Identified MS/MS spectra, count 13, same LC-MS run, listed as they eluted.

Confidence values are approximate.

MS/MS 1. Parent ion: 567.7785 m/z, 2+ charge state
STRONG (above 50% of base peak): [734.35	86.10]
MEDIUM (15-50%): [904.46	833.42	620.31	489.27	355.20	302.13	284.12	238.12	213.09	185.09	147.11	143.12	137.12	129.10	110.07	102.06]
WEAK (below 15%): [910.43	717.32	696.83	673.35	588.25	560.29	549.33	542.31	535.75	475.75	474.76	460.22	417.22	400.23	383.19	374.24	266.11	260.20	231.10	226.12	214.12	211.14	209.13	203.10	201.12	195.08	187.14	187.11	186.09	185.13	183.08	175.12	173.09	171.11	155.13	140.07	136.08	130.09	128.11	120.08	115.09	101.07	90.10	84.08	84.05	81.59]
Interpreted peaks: y6 734.35, immonium L/I 86.10, y8 904.46, b3-H2O 284.12, b2-H2O 213.09, y7 833.42, y5 620.31, int. AV-CO 143.12, y1-H2O 129.10, y1 147.11, y4 489.27, a1 102.06, b3 302.13, a2 203.10, b2 231.10, y6-NH3 717.32, immonium E-H2O 84.05, int. TA 173.09, immonium K-NH3 84.08, int. AV 171.11, b4-H2O 383.19, y3 374.24, y1-NH3 130.09, int. VN 214.12, y7++ 417.22, y2 260.20
Sequence: ETAVNMDNIK (0.99)

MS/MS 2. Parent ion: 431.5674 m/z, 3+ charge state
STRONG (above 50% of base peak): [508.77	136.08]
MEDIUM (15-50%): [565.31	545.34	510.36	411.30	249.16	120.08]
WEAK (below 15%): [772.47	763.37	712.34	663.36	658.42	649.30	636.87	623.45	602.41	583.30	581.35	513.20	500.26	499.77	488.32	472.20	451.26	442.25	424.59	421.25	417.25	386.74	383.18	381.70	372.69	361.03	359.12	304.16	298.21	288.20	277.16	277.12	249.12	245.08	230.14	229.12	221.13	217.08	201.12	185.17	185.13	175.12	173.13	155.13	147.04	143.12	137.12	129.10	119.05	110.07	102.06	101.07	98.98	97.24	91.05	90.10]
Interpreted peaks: immonium Y 136.08, y8++ 508.77, y9++ 565.31, a2 249.16, y4 545.34, y7++ 451.26, y3 417.25, y1 175.12, y6++ 386.74, int. LD-CO 201.12, y7-H2O++ 442.25, int. DEN 359.12, y6 772.47, int. DE 245.08, int. LD 229.12, int. DE-CO 217.08, y5 658.42, immonium E 102.06, y8-NH3++ 500.26, y2 304.16, b2 277.16, int. LDEN 472.20, y8-H2O++ 499.77
Sequence: YLDENIKLER (0.99)

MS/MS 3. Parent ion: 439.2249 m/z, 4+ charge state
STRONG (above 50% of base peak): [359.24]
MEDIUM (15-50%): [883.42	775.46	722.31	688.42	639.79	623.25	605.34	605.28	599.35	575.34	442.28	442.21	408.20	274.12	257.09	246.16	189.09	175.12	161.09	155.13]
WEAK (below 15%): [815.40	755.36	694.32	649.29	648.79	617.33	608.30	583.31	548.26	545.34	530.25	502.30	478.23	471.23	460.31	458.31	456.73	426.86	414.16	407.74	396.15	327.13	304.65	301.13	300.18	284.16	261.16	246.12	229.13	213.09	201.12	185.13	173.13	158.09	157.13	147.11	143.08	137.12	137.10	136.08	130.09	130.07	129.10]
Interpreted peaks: y3 359.24, y1 175.12, b7++ 442.21, y2 246.16, b7 883.42, b11-H2O++ 639.79, b10++ 605.28, b9++ 548.26, y4 458.31, b11++ M+1 649.29, int. PDN 327.13, immonium Y 136.08, b11++ 648.79, b5 608.30, b2 301.13, y2-NH3 229.13, b6 755.36, int. PDNS 414.16, b5++ 304.65, y5 545.34, y1-NH3 158.09, b4 471.23
Sequence: HYGLHFQPDNSVIAR (0.99)
Probable co-eluting peptide: TSLDLSIK (2+), giving y1 147.11, b2 189.09, y4 460.31, y5 575.34, y6 688.42, y7 775.46

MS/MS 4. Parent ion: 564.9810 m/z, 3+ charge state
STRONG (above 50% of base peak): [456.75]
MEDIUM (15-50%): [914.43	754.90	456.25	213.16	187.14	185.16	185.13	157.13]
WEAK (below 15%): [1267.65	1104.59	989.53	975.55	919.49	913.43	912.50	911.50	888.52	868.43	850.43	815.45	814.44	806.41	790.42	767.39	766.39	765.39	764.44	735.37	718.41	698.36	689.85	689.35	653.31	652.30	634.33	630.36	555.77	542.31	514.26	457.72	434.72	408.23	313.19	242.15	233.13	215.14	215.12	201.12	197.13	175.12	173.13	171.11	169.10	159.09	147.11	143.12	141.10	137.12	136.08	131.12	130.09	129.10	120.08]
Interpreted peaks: b2 185.13, a2 157.13, y13++ 754.90, y14++ 790.42, y12-NH3++ 689.85, y11++ 634.33, immonium Y 136.08, y9 975.55, y1-H2O 129.10, y6 718.41, y11 1267.65, y1 147.11, y12++ 698.36, y12-H2O++ 689.35, b14-NH3++ 765.39, int. ALQ 313.19, y10 1104.59, y8 888.52, y1-NH3 130.09
Sequence: IALQYESGLTNDKLK (0.99)

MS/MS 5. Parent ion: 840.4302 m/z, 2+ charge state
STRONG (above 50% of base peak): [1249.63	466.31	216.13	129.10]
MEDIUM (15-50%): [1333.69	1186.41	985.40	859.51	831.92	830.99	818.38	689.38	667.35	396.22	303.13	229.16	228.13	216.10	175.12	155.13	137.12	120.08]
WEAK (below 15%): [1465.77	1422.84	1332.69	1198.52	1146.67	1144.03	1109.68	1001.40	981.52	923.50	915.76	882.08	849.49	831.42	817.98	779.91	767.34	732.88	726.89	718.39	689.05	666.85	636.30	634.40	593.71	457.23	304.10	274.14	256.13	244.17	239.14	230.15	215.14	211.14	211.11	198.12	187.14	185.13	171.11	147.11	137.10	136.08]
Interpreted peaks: y10 1249.63, b2 216.10, b3 303.13, y1 175.12, prec-H2O++ M+1 831.92, y12++ 732.88, immonium Y 136.08, prec-H2O++ 831.42, y7 923.50
Sequence: SQSKPNDIMLEVYR (0.90)

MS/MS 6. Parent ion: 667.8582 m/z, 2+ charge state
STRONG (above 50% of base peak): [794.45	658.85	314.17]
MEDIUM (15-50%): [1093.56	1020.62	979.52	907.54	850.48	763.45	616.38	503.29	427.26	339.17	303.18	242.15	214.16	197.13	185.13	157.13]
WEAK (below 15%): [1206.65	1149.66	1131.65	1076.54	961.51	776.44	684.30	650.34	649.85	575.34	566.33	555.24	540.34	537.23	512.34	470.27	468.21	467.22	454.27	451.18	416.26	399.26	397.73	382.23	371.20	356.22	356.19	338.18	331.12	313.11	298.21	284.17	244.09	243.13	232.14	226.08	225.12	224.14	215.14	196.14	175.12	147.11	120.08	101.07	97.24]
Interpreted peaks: prec-H2O++ 658.85, y10 1093.56, y5 503.29, y8 850.48, a2 214.16, y6 616.38, y7 763.45, b3-NH3 339.17, b2 242.15, y9 979.52, y3 303.18, int. NE 244.09, b4-NH3 468.21, y2 232.14, b2-H2O 224.14, b2-NH3 225.12, a1 101.07, y4 416.26, b5-NH3 555.24, immonium F 120.08, b4-H2O 467.22, b3-H2O 338.18, y11 1206.65, int. NES 331.12, int. NE-H2O 226.08, y9-H2O 961.51, int. NES-H2O 313.11, y1 175.12, y10-NH3 1076.54, b3 356.19
Sequence: QLNESFISLAGR (0.99)
Probable co-eluting peptide: ALEILPNLVSHK (2+), giving y1 147.11, b2 185.13, y2 284.17, b3 314.17, y3 371.20, b4 427.26, y4 470.27, b5 540.34, y7 794.45, y8 907.54, y9 1020.62, y10 1149.66

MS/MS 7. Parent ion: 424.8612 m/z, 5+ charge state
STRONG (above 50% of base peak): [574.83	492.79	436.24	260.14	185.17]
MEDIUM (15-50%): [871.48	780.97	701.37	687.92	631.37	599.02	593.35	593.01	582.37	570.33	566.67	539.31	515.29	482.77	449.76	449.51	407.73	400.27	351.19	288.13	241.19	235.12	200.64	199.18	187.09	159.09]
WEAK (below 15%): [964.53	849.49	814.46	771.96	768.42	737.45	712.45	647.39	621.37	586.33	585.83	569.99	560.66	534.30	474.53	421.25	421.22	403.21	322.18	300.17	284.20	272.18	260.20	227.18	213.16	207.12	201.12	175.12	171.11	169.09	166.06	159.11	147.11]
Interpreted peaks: y10++ 574.83, y16+++ 599.02, y14++ 780.97, y11++ 631.37, y15+++ 566.67, a2 199.18, y8++ 482.77, y12++ 687.92, y9++ 539.31, b2 227.18, int. PHSVL 534.30, y14-H2O++ 771.96, y13++ 737.45, y1 147.11, int. VPHS 421.22, y8 964.53, y11+++ 421.25, b6 647.39, y8+++ 322.18, y6 712.45, y2 260.20, y15++ 849.49
Sequence: ILVPHSVLLALHDRAPQLK (0.99)
Probable co-eluting peptide: TWLGLWDPKR (3+), giving y1 175.12, b2 288.13, y3 400.27, y4 515.29, y5 701.37, y6 814.46, y7 871.48

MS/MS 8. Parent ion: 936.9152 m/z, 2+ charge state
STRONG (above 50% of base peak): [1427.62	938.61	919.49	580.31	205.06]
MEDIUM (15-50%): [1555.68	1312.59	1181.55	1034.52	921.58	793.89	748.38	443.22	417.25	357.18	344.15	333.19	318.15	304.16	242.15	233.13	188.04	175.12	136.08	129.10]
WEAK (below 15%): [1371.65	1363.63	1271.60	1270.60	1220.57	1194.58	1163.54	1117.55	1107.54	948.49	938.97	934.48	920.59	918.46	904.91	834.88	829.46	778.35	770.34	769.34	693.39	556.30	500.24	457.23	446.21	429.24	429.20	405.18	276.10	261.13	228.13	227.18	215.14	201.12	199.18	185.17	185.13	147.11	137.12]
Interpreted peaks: y7 919.49, b2 205.06, y11 1427.62, y4 580.31, y8 1034.52, y1 175.12, y3 417.25, b3 318.15, immonium Y 136.08, y9 1181.55, y10 1312.59, y2 304.16, int. IQD 357.18, y12 1555.68, int. IQ 242.15, int. M[+15.9949]I-CO 233.13, y11-CH4SO 1363.63, y5 693.39, y9-CH4SO 1117.55, y9-H2O 1163.54, b4 446.21, y12++ 778.35, y13++ 834.88, prec-CH4SO++ 904.91, int. M[+15.9949]I 261.13, y12-H2O++ 769.34
Sequence: GM[+15.9949]IQDMM[+15.9949]DPEIYLER (0.99)

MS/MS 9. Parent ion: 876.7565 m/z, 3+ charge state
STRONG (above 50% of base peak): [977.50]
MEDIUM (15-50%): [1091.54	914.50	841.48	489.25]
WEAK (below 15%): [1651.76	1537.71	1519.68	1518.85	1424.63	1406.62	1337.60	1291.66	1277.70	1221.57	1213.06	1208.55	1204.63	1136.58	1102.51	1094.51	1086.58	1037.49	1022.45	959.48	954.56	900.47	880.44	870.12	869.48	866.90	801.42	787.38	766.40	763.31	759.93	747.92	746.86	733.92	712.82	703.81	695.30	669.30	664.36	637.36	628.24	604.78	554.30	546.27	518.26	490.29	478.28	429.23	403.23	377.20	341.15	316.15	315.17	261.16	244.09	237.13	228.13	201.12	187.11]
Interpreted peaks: y8 977.50, y9 1091.54, y8++ 489.25, b2 187.11, b3 316.15, b13-H2O++ 703.81, b13-H2O 1406.62, b12++ 669.30, b13 1424.63, b10 1094.51, y11 1291.66, b12 1337.60, b15 1651.76, y10 1204.63, y3 377.20, y5 637.36, y7 880.44, y4-NH3++ 237.13, y9++ 546.27, b13++ 712.82, int. SL 201.12, b11 1208.55, y6 766.40, b14 1537.71, int. QV 228.13, y21-NH3++ 1213.06, y4 490.29, int. NE 244.09, int. LQVH 478.28, int. PNE 341.15, b11++ 604.78, int. SLN 315.17, y8-H2O 959.48, b4 429.23, y21++ 1221.57
Sequence: SVELQVHDADNESLNPNEFLTEK (0.99)

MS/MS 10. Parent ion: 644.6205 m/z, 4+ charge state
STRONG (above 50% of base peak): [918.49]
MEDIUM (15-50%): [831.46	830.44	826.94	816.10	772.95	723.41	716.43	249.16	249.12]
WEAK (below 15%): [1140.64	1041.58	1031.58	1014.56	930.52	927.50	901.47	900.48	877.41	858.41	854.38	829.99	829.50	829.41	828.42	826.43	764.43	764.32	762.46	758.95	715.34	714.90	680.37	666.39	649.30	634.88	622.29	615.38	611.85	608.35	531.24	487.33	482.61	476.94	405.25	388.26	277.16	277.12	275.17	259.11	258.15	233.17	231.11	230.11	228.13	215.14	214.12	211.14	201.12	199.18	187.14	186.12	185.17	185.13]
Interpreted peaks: y8 918.49, b12++ 723.41, b13++ 772.95, a2 249.16, y7 831.46, y6 716.43, y9 1031.58, y3 388.26, y8-H2O 900.48, b11++ 666.39, y4 487.33, b2 277.16, b5 615.38, b12+++ 482.61, b13-NH3++ 764.43, y2-NH3 258.15, int. IS 201.12, int. NV 214.12, b12-NH3++ 714.90, y2 275.17, int. NV-CO 186.12, int. PL 211.14, b16++ 930.52, b3 405.25, y9-NH3 1014.56, b6 762.46, b10-NH3++ 608.35, int. TQ 230.11, int. LN 228.13
Sequence: YIKPLFDKLNVNVISDTQVLQK (0.99)

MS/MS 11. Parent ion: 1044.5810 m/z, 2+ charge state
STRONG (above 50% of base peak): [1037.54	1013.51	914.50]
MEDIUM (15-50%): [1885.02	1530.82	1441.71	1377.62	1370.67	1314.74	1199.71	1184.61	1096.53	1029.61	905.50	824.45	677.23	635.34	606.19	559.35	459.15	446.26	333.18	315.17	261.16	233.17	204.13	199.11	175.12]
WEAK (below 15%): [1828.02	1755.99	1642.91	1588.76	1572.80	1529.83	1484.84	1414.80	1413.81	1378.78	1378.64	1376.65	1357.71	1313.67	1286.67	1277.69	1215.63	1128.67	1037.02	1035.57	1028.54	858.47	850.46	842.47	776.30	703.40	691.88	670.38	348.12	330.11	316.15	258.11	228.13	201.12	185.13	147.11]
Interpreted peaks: y16++ 914.50, y2 204.13, y3 333.18, a2 233.17, b13 M+1 1530.82, b16 1885.02, y3-H2O 315.17, y4 446.26, y16-H2O++ 905.50, y5 559.35, b2 261.16, b14 1642.91, b13 1529.83, y1 147.11, b12 1414.80, b15 1755.99, y3-NH3 316.15, y16 1828.02, prec-H2O++ 1035.57, y11 1277.69
Sequence: FIPTPVRPPFVYDIIEGK (0.90)

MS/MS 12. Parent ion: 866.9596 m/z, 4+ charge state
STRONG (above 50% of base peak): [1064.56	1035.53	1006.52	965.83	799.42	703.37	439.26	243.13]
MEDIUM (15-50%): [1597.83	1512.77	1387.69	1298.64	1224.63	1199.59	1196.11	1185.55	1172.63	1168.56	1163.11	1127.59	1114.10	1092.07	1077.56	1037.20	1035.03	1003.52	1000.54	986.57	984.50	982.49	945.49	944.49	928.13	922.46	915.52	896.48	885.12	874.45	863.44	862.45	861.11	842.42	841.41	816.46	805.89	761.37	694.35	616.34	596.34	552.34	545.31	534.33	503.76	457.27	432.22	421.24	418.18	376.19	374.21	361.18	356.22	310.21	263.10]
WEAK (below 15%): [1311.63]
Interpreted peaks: y8 1006.52, b2 243.13, y13++ 799.42, y25+++ 965.83, b4-H2O 439.26, y13 1597.83, y27+++ 1037.20, y9 1077.56, y24+++ 928.13, y10 1224.63, prec-H2O++++ 862.45, b5-H2O 552.34, y11 1387.69, y26+++ 1003.52, b4 457.27, int. VPI 310.21, b3 356.22, int. PIY 374.21, y23+++ 885.12, y11++ 694.35, y8++ 503.76
Sequence: ELITILEQSM[+15.9949]LTHTAAVPIYFAPYNKDLEK (0.90)

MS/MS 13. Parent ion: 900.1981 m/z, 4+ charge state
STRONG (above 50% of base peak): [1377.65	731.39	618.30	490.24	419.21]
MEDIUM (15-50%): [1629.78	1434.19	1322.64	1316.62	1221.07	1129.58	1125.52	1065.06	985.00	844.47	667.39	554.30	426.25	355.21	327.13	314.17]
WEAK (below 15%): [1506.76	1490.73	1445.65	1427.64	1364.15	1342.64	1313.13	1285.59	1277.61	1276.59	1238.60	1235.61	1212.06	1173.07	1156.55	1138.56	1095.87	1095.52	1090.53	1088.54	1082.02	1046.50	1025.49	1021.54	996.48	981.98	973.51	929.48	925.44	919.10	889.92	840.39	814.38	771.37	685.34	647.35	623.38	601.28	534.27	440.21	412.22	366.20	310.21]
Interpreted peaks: y5 618.30, y6 731.39, y4 490.24, b24++ 1377.65, y3 419.21, y5-CH4SO 554.30, b3 314.17, y6-CH4SO 667.39, b14 1629.78, y4-CH4SO 426.25, b25++ 1434.19, y3-CH4SO 355.21, y7 844.47, y17++ 985.00, y11 1322.64, y9 1088.54, b20++ 1138.56, b23++ 1313.13, y22++ 1285.59, y8 973.51, y10 1235.61, b19++ 1082.02, y6++ 366.20, y5-NH3 601.28, b6 623.38, int. PIV 310.21, b18++ 1046.50, int. PHEVAL 647.35, y13 1506.76, y22-H2O++ 1276.59, b21-H2O++ 1173.07, int. PHEVA 534.27, y26+++ 1025.49, b26++ 1490.73
Sequence: LAEPIVLEYYEHGDPHEVALSFDEILQAPM[+15.9949]R (0.99)

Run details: Organism: Drosophila melanogaster. Sample details: strain: S2R+; material: cells; silac mix: Hakai knockdown (heavy) vs lacZ control knockdown (light), forward. Protease: trypsin. Instrument used: Q Exactive Plus. Fragmentation used: HCD.